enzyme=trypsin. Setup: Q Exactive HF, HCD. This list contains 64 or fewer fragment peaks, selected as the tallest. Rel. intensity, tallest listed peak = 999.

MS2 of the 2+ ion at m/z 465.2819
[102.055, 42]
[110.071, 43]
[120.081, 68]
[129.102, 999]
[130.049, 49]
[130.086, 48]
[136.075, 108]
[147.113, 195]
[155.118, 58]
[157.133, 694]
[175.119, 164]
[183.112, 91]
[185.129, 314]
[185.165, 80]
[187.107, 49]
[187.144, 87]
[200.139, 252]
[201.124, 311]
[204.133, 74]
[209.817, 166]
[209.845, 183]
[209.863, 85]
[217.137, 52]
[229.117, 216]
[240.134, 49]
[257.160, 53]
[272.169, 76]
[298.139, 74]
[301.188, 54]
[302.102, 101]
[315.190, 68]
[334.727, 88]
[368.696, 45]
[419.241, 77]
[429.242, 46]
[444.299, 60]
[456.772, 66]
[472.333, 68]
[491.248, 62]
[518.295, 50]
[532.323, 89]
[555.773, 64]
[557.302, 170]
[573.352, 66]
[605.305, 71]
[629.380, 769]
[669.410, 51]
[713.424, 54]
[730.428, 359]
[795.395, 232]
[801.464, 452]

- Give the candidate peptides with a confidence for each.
  KATPIFPR
Assignment confidence: 0.99

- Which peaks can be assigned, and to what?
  [(120.081, "imm(F)"), (175.119, "y1"), (183.112, "b2-NH3"), (200.139, "b2"), (272.169, "y2"), (301.188, "b3"), (315.190, "y5²⁺"), (419.241, "y3"), (456.772, "p-NH3²⁺"), (532.323, "y4"), (629.380, "y5"), (730.428, "y6"), (801.464, "y7")]

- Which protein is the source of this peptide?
  Methionine--tRNA ligase (metG, A0A3Q8C8S7, Liquorilactobacillus hordei), residues 513 to 520.

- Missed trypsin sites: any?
  The missed-cleavage count is 1, with no cut after K1.